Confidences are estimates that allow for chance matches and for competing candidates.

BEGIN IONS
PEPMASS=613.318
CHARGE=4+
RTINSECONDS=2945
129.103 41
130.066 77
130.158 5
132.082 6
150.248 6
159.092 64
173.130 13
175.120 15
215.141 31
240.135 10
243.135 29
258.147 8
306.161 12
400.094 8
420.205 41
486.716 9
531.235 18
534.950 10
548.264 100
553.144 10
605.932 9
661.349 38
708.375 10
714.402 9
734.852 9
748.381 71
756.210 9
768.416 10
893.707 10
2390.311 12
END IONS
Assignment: LEEKLTAEKLMEWTSLQNMR (0.90)
Mods: none
Elemental formula: C106H176N28O34S2
Monoisotopic mass: 2449.2345 Da
Cleavages seen: 9 of 19
Fragment assignments: 159.09 imm. W, 175.12 y1, 215.14 a2, 240.14 internal EK-H2O, 243.14 b2, 258.15 internal EK, 306.16 y2, 420.21 y3, 531.24 y4-NH3, 548.26 y4, 661.35 y5, 708.38 b12²⁺, 714.40 b6, 748.38 y6, 768.42 b7-NH3

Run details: Taxon: Homo sapiens. Peptides were produced with trypsin as the protease. Ion dissociation was performed by HCD.